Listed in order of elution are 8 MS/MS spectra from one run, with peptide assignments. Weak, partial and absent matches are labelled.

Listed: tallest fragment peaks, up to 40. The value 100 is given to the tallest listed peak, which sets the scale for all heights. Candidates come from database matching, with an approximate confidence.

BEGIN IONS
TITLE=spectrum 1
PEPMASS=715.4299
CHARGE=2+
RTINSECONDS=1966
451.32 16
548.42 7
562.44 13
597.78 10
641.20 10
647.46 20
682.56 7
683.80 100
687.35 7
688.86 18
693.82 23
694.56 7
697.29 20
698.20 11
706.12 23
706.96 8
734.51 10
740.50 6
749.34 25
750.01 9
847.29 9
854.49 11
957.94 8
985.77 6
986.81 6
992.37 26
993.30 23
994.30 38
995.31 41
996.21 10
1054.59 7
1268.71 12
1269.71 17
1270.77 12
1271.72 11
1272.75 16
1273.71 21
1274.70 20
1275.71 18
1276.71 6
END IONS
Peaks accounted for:
- 451.32: y1 +K[+304.2071]
- 854.49: y6
- 1054.59: y8 +SI
- 687.35: b5-NH3
- 548.42: a3
Candidate: [+304.2071]-ASIGATSSK[+304.2071]
Assignment confidence: 40%

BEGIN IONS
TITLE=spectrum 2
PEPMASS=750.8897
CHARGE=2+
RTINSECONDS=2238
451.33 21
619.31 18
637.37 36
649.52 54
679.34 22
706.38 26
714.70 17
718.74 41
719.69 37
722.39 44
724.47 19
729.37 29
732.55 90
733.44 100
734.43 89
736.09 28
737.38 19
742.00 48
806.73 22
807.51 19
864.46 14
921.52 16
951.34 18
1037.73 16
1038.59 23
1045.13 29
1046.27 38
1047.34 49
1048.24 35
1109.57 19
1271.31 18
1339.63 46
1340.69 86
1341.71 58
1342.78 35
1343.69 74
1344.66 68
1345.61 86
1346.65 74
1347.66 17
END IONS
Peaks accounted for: none
Candidate: unidentified

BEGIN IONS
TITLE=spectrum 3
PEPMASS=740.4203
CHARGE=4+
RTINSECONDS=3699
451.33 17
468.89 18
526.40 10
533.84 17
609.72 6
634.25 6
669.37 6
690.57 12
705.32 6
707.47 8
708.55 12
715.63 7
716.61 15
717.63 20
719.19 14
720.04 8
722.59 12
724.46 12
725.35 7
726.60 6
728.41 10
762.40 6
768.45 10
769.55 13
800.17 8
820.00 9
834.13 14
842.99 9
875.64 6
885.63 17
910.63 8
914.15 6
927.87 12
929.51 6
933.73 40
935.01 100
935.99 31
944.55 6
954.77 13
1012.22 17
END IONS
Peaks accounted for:
- 451.33: y1 +K[+304.2071]
- 468.89: y5^2+
- 526.40: y6^2+ +D
- 800.17: y8^2+ +K[+304.2071]D
- 533.84: y8^3+
- 914.15: y10^2+ +LD
- 762.40: b4
- 875.64: b5 +I
- 954.77: b11^2+
- 1012.22: b12^2+ +D
Candidate: [+304.2071]-SIQEIQELDK[+304.2071]DDESLRK[+304.2071]
Assignment confidence: 85%

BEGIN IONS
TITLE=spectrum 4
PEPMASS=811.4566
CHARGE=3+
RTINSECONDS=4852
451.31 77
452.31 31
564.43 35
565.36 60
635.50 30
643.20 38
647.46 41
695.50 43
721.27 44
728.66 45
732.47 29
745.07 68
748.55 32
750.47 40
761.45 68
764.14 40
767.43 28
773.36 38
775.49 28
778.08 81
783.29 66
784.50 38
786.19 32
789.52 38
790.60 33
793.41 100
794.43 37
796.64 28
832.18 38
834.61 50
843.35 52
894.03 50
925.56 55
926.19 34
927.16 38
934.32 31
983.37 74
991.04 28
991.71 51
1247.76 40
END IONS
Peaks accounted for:
- 451.31: y1 +K[+304.2071]
- 565.36: y2 +N
- 764.14: y11^2+
- 635.50: b8^2+
- 721.27: b10^2+ +GD
- 778.08: b11^2+ +I
- 834.61: b12^2+ +L
- 991.04: y15-H2O^2+
- 991.71: y6 or b15^2+
- 452.31: y1 iso1
Candidate: [+304.2071]-EEDIDLHLGDILTVNK[+304.2071]
Assignment confidence: 55%

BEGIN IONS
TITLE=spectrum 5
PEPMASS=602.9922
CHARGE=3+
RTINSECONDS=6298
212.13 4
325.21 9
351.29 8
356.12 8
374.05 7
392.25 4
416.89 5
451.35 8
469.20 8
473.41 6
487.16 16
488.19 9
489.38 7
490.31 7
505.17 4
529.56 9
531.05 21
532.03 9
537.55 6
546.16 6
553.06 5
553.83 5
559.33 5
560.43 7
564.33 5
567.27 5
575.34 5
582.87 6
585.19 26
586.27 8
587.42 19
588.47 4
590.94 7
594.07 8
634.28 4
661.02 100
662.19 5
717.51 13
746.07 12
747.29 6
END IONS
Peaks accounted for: none
Candidate: none found

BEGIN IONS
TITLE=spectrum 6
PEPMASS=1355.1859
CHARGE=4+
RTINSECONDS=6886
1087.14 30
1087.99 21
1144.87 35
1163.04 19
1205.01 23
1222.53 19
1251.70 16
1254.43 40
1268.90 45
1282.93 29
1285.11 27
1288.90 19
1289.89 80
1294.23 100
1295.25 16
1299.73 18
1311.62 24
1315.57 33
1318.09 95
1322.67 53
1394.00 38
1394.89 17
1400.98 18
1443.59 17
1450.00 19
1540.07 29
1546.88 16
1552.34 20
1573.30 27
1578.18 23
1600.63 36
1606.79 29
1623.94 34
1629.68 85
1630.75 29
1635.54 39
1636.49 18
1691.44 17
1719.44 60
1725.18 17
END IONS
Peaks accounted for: none
Candidate: unassigned

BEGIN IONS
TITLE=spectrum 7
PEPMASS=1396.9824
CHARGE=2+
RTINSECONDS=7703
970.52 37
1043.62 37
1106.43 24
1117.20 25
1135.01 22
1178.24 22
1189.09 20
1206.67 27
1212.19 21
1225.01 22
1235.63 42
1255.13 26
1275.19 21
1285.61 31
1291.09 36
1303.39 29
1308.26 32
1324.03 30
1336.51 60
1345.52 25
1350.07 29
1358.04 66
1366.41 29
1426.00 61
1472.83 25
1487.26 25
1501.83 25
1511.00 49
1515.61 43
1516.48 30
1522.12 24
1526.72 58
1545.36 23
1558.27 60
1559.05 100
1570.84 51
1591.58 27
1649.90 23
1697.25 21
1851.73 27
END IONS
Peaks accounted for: none
Candidate: none found

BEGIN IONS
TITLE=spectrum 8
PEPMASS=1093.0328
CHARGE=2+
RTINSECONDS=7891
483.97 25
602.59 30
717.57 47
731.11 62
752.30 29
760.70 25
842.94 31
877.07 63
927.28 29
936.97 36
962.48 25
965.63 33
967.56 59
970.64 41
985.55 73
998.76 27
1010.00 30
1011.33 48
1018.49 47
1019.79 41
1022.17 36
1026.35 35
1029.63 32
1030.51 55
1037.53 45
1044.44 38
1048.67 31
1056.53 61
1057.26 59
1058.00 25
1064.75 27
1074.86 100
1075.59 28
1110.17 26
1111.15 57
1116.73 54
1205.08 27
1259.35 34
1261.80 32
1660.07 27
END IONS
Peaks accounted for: none
Candidate: no reliable match

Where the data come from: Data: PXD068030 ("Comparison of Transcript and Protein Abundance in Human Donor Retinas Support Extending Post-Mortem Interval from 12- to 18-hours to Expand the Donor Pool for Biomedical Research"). Taxonomy: Homo sapiens. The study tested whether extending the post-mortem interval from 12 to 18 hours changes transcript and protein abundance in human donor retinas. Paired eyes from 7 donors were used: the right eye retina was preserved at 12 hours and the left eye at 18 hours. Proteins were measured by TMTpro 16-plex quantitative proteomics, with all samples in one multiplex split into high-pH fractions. Sample conditions: material: retina (macular punch inferior to fovea); mixed in multiplex: post-mortem interval 12 h and 18 h, 7 donors; fraction: high pH fraction 26% acetonitrile. Digestion protease: trypsin. Tandem mass spectra were obtained on Orbitrap Eclipse by means of CID fragmentation. The fragment scans are low resolution (about ±0.5 m/z).